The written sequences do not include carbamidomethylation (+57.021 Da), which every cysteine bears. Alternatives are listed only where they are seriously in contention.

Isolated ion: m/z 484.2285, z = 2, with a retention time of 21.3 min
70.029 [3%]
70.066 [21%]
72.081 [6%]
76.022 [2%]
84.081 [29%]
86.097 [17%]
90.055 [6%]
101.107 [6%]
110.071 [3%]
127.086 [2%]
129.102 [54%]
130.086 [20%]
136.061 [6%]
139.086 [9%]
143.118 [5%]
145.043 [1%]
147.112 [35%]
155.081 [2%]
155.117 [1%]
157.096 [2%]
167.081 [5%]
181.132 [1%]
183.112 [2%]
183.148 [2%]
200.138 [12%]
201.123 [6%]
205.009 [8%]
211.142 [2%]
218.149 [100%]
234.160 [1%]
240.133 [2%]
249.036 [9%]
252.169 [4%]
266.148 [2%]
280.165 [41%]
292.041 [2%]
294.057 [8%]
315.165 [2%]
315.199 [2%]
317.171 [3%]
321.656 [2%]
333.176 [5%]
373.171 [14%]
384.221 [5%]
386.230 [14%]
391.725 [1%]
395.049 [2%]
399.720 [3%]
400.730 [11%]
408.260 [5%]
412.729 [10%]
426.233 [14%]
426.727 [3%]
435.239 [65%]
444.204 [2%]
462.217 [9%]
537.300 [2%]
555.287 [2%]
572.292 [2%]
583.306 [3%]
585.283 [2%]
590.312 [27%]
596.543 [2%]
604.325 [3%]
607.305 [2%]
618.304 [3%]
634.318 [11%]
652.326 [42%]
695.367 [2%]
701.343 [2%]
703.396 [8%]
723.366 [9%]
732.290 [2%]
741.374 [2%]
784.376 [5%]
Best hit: S[Phospho]PLKEDAK
Assignment confidence: high, 99%
Other contenders: n/a
PTMs: phosphorylation on S1
Mass error: +0.1 ppm
Share of listed intensity explained: 75%
Bonds covered: 7 of 7
Observed mass: 966.442 Da
What each peak is: 70.066 imm(P), 84.081 imm(K-NH3), 86.097 imm(L/I), 101.107 imm(K), 129.102 y1-H2O+, 130.086 y1-NH3+, 147.112 y1+, 167.081 b2-H3PO4+, 183.148 int. PL-CO, 200.138 y2-H2O+, 201.123 y2-NH3+, 211.142 int. PL, 218.149 y2+, 280.165 b3-H3PO4+, 315.165 y3-H2O+, 333.176 y3+, 373.171 int. KED, 391.725 y7-H2O++, 400.730 y7++, 408.260 b4-H3PO4+, 435.239 precursor-H3PO4++, 444.204 y4-H2O+, 462.217 y4+, 537.300 b5-H3PO4+, 583.306 int. PLKED, 590.312 y5+, 652.326 b6-H3PO4+, 703.396 y6+, 723.366 b7-H3PO4+, 732.290 b6-H2O+

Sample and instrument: The study covers Macaca mulatta and Rattus norvegicus. Experimental condition: material: dorsolateral prefrontal cortex; time: 25.3 years of age; age group: aged; extract: heat-stable fraction, TiO2 phosphopeptide enrichment. Enzyme used for proteolysis: trypsin. Spectra from Q Exactive.